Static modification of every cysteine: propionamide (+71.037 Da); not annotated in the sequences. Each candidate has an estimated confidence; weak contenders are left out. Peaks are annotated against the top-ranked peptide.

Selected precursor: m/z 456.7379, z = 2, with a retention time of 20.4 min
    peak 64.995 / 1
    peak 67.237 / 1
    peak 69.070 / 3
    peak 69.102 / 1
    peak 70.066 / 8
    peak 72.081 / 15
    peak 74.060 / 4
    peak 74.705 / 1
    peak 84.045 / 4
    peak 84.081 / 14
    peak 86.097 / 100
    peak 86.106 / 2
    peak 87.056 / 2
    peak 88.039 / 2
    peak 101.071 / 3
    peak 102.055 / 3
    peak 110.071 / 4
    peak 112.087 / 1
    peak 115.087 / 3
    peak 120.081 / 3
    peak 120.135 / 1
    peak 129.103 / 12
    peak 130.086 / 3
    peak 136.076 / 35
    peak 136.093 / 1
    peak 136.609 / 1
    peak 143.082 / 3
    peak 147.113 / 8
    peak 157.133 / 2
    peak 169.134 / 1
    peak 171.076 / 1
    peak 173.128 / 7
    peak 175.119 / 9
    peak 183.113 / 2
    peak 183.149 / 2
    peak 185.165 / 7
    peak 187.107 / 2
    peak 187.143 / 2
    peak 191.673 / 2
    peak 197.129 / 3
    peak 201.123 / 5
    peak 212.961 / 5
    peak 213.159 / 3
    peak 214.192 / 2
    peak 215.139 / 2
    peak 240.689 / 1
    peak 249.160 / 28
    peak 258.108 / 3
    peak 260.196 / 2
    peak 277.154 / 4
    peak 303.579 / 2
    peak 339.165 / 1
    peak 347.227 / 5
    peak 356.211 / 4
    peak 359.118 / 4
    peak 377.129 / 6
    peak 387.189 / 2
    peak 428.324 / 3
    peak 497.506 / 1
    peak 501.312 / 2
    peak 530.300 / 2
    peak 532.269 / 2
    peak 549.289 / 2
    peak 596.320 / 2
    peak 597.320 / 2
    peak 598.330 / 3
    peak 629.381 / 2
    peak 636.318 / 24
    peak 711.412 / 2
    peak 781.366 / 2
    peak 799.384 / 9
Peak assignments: 147.113 -> y1 | 260.196 -> y2 | 347.227 -> y3 | 549.289 -> y5 | 636.318 -> y6 | 799.384 -> y7 | 277.154 -> b2 | 129.103 -> y1-H2O | 130.086 -> y1-NH3 | 781.366 -> y7-H2O | 249.160 -> a2 | 173.128 -> int. SI-CO | 183.113 -> int. SI-H2O | 201.123 -> int. SI | 377.129 -> int. SSDS | 84.081 -> K-NH3 immonium | 86.097 -> L/I immonium | 88.039 -> D immonium | 136.076 -> Y immonium
Rank 1: IYSSDSIK
How sure: 0.99
Error: +1.4 ppm; Intensity explained: 64%; Backbone bonds with an ion: 6 of 7; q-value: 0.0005; Source protein: Unconventional myosin-VI (MYO6, E1BPK6); Location: 106-113; Protein's organism: Bos taurus

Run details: The specimen is from Bos taurus. Sample details: strain: German Holstein; material: kidney cortex and medulla; medium: total mixed ration, 15% crude protein. Protein digestion was performed with trypsin. Instrument | Q Exactive HF.